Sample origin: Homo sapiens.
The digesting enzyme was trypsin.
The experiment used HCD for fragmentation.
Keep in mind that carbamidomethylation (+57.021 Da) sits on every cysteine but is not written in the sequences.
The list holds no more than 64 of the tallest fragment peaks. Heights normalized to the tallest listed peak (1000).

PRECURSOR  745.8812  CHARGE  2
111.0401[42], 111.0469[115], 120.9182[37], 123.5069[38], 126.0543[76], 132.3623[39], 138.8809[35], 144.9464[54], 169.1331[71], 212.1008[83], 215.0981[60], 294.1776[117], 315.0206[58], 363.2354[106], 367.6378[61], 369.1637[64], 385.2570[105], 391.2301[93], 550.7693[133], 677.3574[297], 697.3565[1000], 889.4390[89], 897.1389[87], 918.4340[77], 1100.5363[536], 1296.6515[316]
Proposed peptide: PPPVPNPDYEPIR 99%
Modifications: none | Elemental formula: C69H103N17O20 | Monoisotopic mass: 1489.7565 Da | Precursor mass error: -5.8 ppm | Explained intensity: 76% | Order not fixed by the main ion series: P3-V4, P5-N6, P7-D8, Y9-E10, P11-R13
Marked peaks:
212.1008,int PN
294.1776,int PPV
363.2354,a4
385.2570,y3
391.2301,b4
550.7693,y9(2+)
677.3574,y5
697.3565,y12(2+)
889.4390,y7
1100.5363,y9
1296.6515,y11